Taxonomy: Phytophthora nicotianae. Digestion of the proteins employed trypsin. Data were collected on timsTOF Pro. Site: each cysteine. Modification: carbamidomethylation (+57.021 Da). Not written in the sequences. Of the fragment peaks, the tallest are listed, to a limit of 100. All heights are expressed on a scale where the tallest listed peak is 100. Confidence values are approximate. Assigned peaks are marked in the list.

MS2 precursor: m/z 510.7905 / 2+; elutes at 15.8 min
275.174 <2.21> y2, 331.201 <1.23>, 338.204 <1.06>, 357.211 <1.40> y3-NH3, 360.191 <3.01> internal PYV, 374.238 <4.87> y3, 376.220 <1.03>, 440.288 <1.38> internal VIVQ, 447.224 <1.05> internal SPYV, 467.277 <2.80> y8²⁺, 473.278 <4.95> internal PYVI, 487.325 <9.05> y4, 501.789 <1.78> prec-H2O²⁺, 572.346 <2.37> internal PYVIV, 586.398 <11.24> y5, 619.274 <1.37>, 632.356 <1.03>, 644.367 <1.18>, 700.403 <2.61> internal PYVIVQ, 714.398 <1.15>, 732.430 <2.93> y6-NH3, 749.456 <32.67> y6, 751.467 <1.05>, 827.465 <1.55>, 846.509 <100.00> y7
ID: SSPYVIVQK
Est. probability: 99%
Formula: C47H77N11O14
Theoretical neutral mass: 1019.5651 Da
Share of listed intensity explained: 95%
Bonds covered: 7 of 8
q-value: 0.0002
Precursor neutral mass: 1019.566 Da